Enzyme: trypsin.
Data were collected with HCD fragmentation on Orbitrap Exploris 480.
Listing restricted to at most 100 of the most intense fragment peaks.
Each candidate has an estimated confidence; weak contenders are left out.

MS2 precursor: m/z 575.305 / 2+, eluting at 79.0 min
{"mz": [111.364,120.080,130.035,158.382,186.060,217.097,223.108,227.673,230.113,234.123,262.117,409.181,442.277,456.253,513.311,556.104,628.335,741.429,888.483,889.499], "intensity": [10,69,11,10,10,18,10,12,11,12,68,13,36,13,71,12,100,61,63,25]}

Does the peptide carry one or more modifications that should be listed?
No, none.

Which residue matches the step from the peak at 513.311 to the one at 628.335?
Measured gap 115.024 versus residue mass 115.027: a match to aspartate (D).

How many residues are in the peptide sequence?
It has 10 residues.

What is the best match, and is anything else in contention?
* FNFLDAPAVR, 99%

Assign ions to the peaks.
Imm-F at 120.080, a2 at 234.123, b2 at 262.117, b3 at 409.181, y4 at 442.277, y5 at 513.311, y6 at 628.335, y7 at 741.429, y8 at 888.483

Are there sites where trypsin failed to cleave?
No.

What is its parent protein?
Pyruvate dehydrogenase E1 component subunit beta, mitochondrial (PDHB, P11177), residues 315 to 324.

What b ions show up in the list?
b2 and b3.